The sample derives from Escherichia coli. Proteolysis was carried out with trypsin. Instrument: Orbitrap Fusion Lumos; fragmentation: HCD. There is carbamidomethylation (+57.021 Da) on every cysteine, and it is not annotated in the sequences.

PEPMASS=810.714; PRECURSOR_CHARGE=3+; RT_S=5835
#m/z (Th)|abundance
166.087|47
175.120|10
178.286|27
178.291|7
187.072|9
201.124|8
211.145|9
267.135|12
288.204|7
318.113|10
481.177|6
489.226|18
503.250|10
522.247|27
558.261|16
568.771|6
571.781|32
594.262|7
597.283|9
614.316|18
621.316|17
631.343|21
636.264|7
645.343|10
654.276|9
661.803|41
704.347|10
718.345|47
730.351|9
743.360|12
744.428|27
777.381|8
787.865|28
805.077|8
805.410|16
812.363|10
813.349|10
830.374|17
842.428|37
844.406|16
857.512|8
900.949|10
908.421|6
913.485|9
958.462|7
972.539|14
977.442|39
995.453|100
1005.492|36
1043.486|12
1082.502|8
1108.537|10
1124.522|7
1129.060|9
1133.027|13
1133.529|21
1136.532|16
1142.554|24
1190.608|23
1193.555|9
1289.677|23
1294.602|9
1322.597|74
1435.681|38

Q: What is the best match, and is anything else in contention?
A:
* DIKEQEVYMGEIPLMTDNGTF (near certain, 99%)

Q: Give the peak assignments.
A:
mz,ion
995.453,y9
1322.597,b11
718.345,b12(2+)
166.087,y1
661.803,b11(2+)
977.442,y9-H2O
1435.681,b12
842.428,b7
1005.492,b8
1133.529,b20(2+) isotope
614.316,b5
558.261,internal PLMTD
1136.532,b9
1133.027,b20(2+)
743.360,b6
267.135,y2
1108.537,y10
503.250,b8(2+)
318.113,internal MGE
597.283,b10(2+)
1294.602,y12
187.072,internal GE
1193.555,b10
211.145,internal IP
654.276,y6
1082.502,b19(2+)
201.124,a2
636.264,y6-H2O
1124.522,b20-NH3(2+)
568.771,b9(2+)
481.177,internal YMGE